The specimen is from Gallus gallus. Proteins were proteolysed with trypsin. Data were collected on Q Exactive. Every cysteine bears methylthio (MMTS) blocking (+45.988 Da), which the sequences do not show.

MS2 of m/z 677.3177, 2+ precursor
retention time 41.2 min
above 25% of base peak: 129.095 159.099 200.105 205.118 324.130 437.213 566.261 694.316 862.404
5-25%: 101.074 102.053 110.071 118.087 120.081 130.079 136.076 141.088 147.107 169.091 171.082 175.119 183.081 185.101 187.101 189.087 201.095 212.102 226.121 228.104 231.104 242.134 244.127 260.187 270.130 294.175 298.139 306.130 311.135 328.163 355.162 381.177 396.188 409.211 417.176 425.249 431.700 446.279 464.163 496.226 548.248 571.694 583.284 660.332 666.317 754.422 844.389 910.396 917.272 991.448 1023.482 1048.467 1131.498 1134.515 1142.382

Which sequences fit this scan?
1) EGHLEQPAEGTSV [firm, 99%]

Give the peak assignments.
694.316 (b6); 205.118 (y2); 566.261 (b5); 324.130 (b3); 862.404 (b8); 437.213 (b4); 110.071 (Imm-H); 991.448 (b9); 396.188 (b7++); 298.139 (int(PAE)); 118.087 (y1); 431.700 (b8++); 548.248 (b5-H2O); 1048.467 (b10); 496.226 (b9++); 666.317 (a6); 1131.498 (b11-H2O); 355.162 (int(EQP)); 844.389 (b8-H2O)

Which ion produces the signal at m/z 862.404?
m/z 862.404, ion b8, the first 8 residues (EGHLEQPA), charge 1+.

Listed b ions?
b3, b4, b5, b6, b7, b8, b9 and b10.